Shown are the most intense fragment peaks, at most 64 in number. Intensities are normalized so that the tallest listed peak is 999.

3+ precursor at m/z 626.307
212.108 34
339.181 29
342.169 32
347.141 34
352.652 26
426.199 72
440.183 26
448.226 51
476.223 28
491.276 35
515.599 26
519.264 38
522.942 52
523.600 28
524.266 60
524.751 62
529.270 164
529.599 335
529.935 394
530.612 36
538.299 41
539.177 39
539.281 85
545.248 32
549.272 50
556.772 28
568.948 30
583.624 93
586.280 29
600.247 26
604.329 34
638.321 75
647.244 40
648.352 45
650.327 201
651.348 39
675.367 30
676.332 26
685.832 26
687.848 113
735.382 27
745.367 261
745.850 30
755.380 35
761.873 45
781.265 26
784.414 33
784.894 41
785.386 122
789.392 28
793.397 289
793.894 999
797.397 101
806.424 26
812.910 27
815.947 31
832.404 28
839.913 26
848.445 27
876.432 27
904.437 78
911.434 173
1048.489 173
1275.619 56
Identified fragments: y3 = 448.226, y4 = 549.272, y5 = 650.327, y6 = 797.397, y7 = 911.434, y8 = 1048.489, y8²⁺ = 524.751, y10 = 1275.619, y10²⁺ = 638.321, y11²⁺ = 687.848, y13²⁺ = 793.397, y13³⁺ = 529.270, y14³⁺ = 583.624, y13-NH3²⁺ = 784.894, int. PNVNI = 538.299
Hits:
- AGYPNVNIHNFTTSWR, firm, 99%
Mods: none
Source protein: Spectrin beta chain, non-erythrocytic 1 (SPTBN1, Q01082)
Protein positions: 188-203
Species: Homo sapiens
Specificity: one end was not made by the enzyme
Stretches of unproven order: A1-G2, P4-N5, N7-I8, S14-R16

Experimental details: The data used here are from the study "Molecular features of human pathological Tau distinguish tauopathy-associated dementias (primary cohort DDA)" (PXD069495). Sample organism: Homo sapiens. Conditions of this sample: material: cerebral cortex; clinical group: Alzheimer disease; extract: sarkosyl-insoluble fraction. Digested with trypsin. The peptides were measured on timsTOF Pro.